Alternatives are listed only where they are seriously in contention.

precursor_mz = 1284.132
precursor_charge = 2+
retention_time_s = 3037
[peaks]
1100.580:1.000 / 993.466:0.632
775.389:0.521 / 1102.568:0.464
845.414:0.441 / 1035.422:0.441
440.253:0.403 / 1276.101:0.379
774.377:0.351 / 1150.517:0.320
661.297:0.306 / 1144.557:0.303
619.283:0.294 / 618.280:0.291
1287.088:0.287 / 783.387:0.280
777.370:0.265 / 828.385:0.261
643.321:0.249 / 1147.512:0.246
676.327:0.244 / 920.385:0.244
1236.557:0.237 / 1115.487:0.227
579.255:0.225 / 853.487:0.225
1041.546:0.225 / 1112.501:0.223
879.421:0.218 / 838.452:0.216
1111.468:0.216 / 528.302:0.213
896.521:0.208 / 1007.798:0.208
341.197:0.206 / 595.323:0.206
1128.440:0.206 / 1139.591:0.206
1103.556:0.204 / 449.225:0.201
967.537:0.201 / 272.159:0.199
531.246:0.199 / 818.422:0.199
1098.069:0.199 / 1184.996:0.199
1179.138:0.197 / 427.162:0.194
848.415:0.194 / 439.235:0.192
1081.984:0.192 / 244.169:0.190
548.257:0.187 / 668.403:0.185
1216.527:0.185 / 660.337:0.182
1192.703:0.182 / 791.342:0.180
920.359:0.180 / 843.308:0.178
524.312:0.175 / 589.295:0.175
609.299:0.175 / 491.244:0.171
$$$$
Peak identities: y4 491.244 | y6 676.327 | y10 1147.512 | b7 661.297 | b8 774.377 | b9 845.414 | b9-NH3 828.385
Top hit: FAAEGANIAFTDLVIDENGQNTEK, probability 90%
PTMs: none | Chemical formula: C111H171N29O41 | Monoisotopic mass: 2566.2187 Da | Species: Phocaeicola dorei | Precursor neutral mass: 2566.249 Da

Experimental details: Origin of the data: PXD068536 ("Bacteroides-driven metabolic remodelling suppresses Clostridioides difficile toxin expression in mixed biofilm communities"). Material from Phocaeicola dorei CL02T00C15 was analysed. Experimental condition: strain: CL02T00C15; medium: SAB+ broth. The enzyme used for digestion was trypsin. Mass spectrometer used: timsTOF Pro.